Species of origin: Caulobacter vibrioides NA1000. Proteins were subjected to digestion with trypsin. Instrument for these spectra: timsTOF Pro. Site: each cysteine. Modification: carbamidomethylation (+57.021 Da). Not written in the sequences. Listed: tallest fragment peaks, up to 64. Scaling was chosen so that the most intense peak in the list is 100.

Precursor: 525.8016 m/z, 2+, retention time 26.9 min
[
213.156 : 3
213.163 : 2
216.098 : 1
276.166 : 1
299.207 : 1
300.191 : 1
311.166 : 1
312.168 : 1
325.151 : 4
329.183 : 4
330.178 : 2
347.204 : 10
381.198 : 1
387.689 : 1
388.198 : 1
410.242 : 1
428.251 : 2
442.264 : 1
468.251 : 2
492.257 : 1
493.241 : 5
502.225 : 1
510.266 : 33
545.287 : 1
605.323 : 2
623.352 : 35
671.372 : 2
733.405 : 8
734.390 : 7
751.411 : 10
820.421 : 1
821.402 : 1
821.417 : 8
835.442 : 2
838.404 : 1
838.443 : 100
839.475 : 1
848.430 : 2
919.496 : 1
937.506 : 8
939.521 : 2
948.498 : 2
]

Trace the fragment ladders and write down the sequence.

Charge 2+ and m/z 525.8016 put the neutral mass of the precursor at 1049.589 Da.

Take water plus a proton (19.018) as the start and read the y series from the C-terminus:
y2 276.166: +257.148 = a gap that could be E + K, or R + T
y3 347.204: +71.038 = A
y4 510.266: +163.062 = Y
y5 623.352: +113.086 = L/I
y6 751.411: +128.059 = Q
y7 838.443: +87.032 = S
y8 937.506: +99.063 = V
Remaining mass between the last y ion and MH+: 113.09 = L/I

Beginning at a proton (1.007), read the b ions from the N-terminus:
b2 213.163: +212.156 = a gap that could be L/I + V
b3 300.191: +87.028 = S
b4 428.251: +128.060 = Q

What the steps support is LVSQLYA(257.148 Da); they leave the rest open. I and L are not distinguished.

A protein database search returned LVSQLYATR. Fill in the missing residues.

TR accounts for the 257.148 gap (calc. 257.149).
Total: 1049.587 Da calculated, 1049.589 Da from the precursor.

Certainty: high, 99%
Peak labels: 213.163 (b2+), 216.098 (internal-SQ), 276.166 (y2+), 300.191 (b3+), 329.183 (internal-SQL), 330.178 (y3-NH3+), 347.204 (y3+), 410.242 (b4-H2O+), 428.251 (b4+), 492.257 (y4-H2O+), 493.241 (y4-NH3+), 510.266 (y4+), 623.352 (y5+), 733.405 (y6-H2O+), 734.390 (y6-NH3+), 751.411 (y6+), 820.421 (y7-H2O+), 821.417 (y7-NH3+), 838.443 (y7+), 919.496 (y8-H2O+), 937.506 (y8+)